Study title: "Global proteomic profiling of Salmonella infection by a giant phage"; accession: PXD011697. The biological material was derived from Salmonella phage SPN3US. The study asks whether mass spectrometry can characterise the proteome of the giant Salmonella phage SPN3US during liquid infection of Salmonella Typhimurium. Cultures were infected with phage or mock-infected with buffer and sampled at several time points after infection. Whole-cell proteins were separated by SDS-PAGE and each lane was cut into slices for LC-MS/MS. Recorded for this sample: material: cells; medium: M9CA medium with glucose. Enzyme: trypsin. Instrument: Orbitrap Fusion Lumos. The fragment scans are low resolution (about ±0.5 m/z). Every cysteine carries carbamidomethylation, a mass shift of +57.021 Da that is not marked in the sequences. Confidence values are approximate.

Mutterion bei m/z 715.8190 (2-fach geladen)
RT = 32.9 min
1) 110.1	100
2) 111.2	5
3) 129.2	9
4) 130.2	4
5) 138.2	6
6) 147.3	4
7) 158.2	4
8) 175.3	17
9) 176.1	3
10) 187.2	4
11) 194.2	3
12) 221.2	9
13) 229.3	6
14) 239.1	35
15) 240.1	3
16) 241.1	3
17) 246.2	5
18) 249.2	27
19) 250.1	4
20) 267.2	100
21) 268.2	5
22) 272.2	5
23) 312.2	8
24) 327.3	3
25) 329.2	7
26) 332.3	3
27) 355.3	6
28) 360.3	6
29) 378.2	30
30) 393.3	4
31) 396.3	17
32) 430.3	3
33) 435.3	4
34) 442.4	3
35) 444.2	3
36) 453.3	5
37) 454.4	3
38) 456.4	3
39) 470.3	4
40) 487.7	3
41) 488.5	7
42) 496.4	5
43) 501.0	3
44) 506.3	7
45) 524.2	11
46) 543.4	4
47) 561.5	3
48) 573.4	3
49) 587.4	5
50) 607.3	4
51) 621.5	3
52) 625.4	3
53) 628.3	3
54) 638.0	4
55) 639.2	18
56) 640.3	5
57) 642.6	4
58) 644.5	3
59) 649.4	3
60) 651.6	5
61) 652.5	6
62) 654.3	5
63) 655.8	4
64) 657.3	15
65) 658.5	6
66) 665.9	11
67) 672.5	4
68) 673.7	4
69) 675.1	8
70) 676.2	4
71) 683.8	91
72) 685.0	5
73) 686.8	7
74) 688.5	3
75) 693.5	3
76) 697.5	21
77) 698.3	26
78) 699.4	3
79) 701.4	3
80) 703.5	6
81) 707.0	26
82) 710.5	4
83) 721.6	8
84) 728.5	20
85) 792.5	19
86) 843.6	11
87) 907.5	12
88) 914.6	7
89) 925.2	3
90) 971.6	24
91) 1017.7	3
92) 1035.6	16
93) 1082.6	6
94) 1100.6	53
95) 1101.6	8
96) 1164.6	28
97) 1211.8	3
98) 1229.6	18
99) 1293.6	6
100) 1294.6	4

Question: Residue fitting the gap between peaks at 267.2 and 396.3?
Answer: Subtraction gives 129.1, which matches the residue mass of glutamate (E) (129.0).

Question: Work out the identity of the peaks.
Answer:
m/z 158.2: y1-NH3
m/z 175.3: y1
m/z 229.3: y2-NH3
m/z 239.1: a2
m/z 246.2: y2
m/z 249.2: b2-H2O
m/z 267.2: b2
m/z 378.2: b3-H2O
m/z 393.3: y3
m/z 396.3: b3
m/z 435.3: b4-H2O
m/z 453.3: b4
m/z 524.2: b5
m/z 639.2: b6
m/z 640.3: b6 13C
m/z 703.5: y6-H2O
m/z 707.0: precursor-H2O++
m/z 792.5: y7
m/z 907.5: y8
m/z 1035.6: y10
m/z 1164.6: y11
m/z 1293.6: y12
m/z 1294.6: y12 13C

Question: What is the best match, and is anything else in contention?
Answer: HEEGADANTLM(+15.99)AR (confident)

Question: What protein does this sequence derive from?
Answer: Uncharacterized protein (SPN3US_0109, G5DEK2), residues 20 to 32.

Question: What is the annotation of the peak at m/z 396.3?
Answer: You are looking at b3 at m/z 396.3, which corresponds to the first 3 residues (HEE), charge 1+.

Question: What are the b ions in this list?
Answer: b2, b3, b4, b5 and b6.